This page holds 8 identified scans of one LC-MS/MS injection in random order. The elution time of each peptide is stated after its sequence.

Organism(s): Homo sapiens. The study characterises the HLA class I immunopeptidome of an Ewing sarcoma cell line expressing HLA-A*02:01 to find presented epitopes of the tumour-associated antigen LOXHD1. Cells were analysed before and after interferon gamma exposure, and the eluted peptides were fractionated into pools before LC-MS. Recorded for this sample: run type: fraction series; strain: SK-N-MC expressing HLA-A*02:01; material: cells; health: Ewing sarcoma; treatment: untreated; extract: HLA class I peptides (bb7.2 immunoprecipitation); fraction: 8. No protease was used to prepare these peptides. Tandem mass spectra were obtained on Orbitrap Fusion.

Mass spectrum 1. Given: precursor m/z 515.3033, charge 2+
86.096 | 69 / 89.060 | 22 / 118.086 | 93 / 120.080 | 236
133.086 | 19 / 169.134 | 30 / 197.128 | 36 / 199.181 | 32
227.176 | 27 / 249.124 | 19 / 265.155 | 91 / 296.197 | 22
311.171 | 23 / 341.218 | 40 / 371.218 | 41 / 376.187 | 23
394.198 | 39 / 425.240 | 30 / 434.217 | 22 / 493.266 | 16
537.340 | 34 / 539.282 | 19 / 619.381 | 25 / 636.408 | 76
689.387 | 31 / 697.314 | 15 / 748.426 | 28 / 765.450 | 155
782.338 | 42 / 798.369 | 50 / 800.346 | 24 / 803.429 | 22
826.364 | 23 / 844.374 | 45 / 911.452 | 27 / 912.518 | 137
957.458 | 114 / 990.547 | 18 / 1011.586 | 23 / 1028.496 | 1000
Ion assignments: 118.086 = y(1) +V, 265.155 = y(2) +F, 394.198 = y(3) +E, 493.266 = y(4) +V, 689.387 = y(6) +PV, 803.429 = y(7) +N, 227.176 = b(2) +LL, 341.218 = b(3) +N, 537.340 = b(5) +PV, 636.408 = b(6) +V, 765.450 = b(7) +E, 912.518 = b(8) +F, 376.187 = y(3)-H2O, 619.381 = b(6)-NH3, 748.426 = b(7)-NH3, 199.181 = a(2), 169.134 = int PV-CO, 197.128 = int PV, 296.197 = int PVV, 311.171 = int NPV, 425.240 = int PVVE, 86.096 = L/I immonium, 120.080 = F immonium
Best hit: LLNPVVEFV [99%]
Elution time: 105.5 minutes

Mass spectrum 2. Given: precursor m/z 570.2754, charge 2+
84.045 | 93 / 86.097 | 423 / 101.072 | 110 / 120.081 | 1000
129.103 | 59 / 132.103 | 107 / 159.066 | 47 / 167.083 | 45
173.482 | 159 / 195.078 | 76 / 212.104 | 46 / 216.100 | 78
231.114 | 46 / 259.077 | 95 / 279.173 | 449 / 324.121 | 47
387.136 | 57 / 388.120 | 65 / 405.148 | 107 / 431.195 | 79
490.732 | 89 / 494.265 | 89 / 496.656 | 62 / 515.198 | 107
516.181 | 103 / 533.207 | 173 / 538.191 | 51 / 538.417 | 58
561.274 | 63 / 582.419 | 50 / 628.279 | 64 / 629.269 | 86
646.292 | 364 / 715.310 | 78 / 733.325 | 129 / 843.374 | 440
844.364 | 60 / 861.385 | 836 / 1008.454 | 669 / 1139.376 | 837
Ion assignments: 132.103 = y(1) +L, 279.173 = y(2) +F, 494.265 = y(4) +SQ, 405.148 = b(3) +QM(+15.99)E, 533.207 = b(4) +Q, 646.292 = b(5) +I, 733.325 = b(6) +S, 861.385 = b(7) +Q, 1008.454 = b(8) +F, 212.104 = b(2)-CH4SO, 259.077 = b(2)-NH3, 387.136 = b(3)-H2O, 388.120 = b(3)-NH3, 515.198 = b(4)-H2O, 516.181 = b(4)-NH3, 628.279 = b(5)-H2O, 629.269 = b(5)-NH3, 715.310 = b(6)-H2O, 843.374 = b(7)-H2O, 844.364 = b(7)-NH3, 101.072 = a(1), 561.274 = prec-H2O^2+, 216.100 = int SQ, 84.045 = E-H2O immonium, 86.097 = L/I immonium, 120.081 = F immonium
Best hit: QM(+15.99)EQISQFL [99%]
Elution time: 80.2 minutes

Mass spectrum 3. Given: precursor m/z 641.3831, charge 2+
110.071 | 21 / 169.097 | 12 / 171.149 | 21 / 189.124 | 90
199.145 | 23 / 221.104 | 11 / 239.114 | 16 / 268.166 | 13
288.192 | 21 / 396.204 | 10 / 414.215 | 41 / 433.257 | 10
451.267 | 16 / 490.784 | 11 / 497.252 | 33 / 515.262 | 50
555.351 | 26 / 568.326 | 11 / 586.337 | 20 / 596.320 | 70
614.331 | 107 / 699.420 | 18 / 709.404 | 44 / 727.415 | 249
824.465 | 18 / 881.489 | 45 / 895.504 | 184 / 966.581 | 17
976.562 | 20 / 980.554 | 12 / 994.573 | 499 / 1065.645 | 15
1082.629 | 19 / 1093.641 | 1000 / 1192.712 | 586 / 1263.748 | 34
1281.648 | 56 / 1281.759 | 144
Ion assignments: 189.124 = y(2) +VA, 288.192 = y(3) +V, 555.351 = y(6) +PAV, 414.215 = b(3) +YLH, 515.262 = b(4) +T, 614.331 = b(5) +V, 727.415 = b(6) +I, 824.465 = b(7) +P, 895.504 = b(8) +A, 994.573 = b(9) +V, 1093.641 = b(10) +V, 1192.712 = b(11) +V, 396.204 = b(3)-H2O, 497.252 = b(4)-H2O, 596.320 = b(5)-H2O, 709.404 = b(6)-H2O, 976.562 = b(9)-H2O, 586.337 = a(5), 699.420 = a(6), 966.581 = a(9), 1065.645 = a(10), 1281.759 = prec, 169.097 = int PA, 171.149 = int VV-CO, 199.145 = int VV, 221.104 = int HT-H2O, 239.114 = int HT, 268.166 = int PAV, 451.267 = int LHTV, 110.071 = H immonium
Best hit: YLHTVIPAVVVA [99%]
Elution time: 79.4 minutes

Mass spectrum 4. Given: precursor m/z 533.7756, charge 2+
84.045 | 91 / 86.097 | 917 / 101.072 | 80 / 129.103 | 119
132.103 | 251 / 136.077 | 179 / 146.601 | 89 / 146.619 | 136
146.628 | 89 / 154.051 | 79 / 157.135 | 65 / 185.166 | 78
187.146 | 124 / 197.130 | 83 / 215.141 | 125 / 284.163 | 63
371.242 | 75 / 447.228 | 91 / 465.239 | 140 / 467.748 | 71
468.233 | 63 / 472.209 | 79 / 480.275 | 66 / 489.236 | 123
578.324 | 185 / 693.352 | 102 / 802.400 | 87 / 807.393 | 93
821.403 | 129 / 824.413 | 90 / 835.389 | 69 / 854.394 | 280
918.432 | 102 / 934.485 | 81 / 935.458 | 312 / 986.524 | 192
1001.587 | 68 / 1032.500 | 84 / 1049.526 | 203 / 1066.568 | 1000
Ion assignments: 132.103 = y(1) +I, 489.236 = y(4) +DNQ, 215.141 = b(2) +IT, 465.239 = b(4) +SY, 578.324 = b(5) +I, 693.352 = b(6) +D, 807.393 = b(7) +N, 935.458 = b(8) +Q, 472.209 = y(4)-NH3, 835.389 = y(7)-NH3, 197.130 = b(2)-H2O, 284.163 = b(3)-H2O, 447.228 = b(4)-H2O, 918.432 = b(8)-NH3, 187.146 = a(2), 84.045 = Q-NH3 immonium, 86.097 = L/I immonium, 101.072 = Q immonium, 136.077 = Y immonium
Best hit: ITSYIDNQI [99%]
Elution time: 66.3 minutes

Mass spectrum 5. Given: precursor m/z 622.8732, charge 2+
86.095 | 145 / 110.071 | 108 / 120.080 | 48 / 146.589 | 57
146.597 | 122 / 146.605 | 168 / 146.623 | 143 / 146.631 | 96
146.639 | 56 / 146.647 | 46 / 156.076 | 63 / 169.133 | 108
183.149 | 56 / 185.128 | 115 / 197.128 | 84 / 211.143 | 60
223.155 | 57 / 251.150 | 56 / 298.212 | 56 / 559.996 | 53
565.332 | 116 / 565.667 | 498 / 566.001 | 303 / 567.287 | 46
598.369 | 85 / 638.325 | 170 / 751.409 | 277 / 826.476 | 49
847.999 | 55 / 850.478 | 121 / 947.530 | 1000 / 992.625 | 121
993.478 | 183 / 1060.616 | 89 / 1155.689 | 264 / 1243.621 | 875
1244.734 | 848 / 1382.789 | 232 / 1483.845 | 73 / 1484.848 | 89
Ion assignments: 567.287 = y(5), 638.325 = y(6) +A, 751.409 = y(7) +L, 850.478 = y(8) +V, 947.530 = y(9) +P, 1060.616 = y(10) +L, 185.128 = b(2) +LA, 298.212 = b(3) +L, 992.625 = b(10), 1155.689 = b(11) +Y, 1244.734 = prec, 86.095 = L/I immonium
Best hit: LALPVLASRAYA [99%]
Elution time: 77.3 minutes

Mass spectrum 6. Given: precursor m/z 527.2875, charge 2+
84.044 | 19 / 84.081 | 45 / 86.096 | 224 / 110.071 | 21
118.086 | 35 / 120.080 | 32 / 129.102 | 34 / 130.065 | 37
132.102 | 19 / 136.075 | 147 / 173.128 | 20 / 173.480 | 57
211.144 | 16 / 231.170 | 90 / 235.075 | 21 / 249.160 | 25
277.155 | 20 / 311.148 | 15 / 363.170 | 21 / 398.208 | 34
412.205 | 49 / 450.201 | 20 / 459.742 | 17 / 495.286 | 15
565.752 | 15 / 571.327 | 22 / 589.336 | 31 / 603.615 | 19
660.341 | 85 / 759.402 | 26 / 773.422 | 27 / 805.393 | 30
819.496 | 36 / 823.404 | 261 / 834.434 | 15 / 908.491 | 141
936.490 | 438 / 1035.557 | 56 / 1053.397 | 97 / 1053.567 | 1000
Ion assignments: 118.086 = y(1) +V, 231.170 = y(2) +L, 819.496 = y(7), 235.075 = b(2) +SM(+15.99), 363.170 = b(3) +K, 450.201 = b(4) +S, 660.341 = b(6) +PL, 823.404 = b(7) +Y, 412.205 = b(7)^2+, 936.490 = b(8) +L, 759.402 = b(7)-CH4SO, 805.393 = b(7)-H2O, 459.742 = b(8)-H2O^2+, 908.491 = a(8), 495.286 = prec-CH4SO^2+, 1053.567 = prec, 211.144 = int PL, 249.160 = int LY-CO, 277.155 = int LY, 84.081 = K-NH3 immonium, 86.096 = L/I immonium, 136.075 = Y immonium
Best hit: SM(+15.99)KSPLYLV [99%]
Elution time: 63.8 minutes

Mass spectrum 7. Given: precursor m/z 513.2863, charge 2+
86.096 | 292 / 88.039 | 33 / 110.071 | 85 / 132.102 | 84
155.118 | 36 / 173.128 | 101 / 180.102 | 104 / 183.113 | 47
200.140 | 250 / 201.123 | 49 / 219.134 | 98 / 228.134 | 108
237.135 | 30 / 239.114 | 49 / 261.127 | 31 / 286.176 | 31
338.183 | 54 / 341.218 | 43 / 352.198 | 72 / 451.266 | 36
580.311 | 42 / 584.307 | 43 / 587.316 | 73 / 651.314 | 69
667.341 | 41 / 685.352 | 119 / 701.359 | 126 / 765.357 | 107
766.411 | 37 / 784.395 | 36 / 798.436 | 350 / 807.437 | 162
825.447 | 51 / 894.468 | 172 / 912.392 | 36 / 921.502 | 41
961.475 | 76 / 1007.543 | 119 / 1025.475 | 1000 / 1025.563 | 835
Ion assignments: 132.102 = y(1) +L, 219.134 = y(2) +S, 584.307 = y(5) +HVE, 685.352 = y(6) +T, 798.436 = y(7) +L, 228.134 = b(2) +NL, 341.218 = b(3) +L, 807.437 = b(7), 894.468 = b(8) +S, 201.123 = y(2)-H2O, 667.341 = y(6)-H2O, 200.140 = a(2), 1025.563 = prec, 338.183 = int THV, 352.198 = int LTH, 451.266 = int LTHV, 86.096 = L/I immonium, 110.071 = H immonium
Best hit: NLLTHVESL [99%]
Elution time: 71.0 minutes

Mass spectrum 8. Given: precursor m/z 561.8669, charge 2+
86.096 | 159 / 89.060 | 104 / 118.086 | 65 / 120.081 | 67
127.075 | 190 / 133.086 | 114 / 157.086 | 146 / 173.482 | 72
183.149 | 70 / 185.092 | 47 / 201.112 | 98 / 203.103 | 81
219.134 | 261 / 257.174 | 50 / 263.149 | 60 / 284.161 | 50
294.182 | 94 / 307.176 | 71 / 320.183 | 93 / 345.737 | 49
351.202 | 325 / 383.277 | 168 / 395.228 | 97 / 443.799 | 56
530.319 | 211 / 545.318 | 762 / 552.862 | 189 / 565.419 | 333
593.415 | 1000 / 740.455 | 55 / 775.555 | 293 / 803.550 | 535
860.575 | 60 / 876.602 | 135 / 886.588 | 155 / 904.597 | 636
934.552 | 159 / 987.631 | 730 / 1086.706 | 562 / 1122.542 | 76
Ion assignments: 118.086 = y(1) +V, 219.134 = y(2) +T, 320.183 = y(3) +T, 530.319 = y(5) +PL, 740.455 = y(7) +PL, 383.277 = b(3) +RLL, 593.415 = b(5) +PL, 345.737 = b(6)^2+ +P, 803.550 = b(7) +L, 904.597 = b(8) +T, 886.588 = b(8)-H2O, 443.799 = b(8)-H2O^2+, 987.631 = b(9)-H2O, 565.419 = a(5), 775.555 = a(7), 876.602 = a(8), 552.862 = prec-H2O^2+, 185.092 = int TT-H2O, 203.103 = int TT, 86.096 = L/I immonium
Best hit: RLLPLPLTTV [99%]
Elution time: 91.7 minutes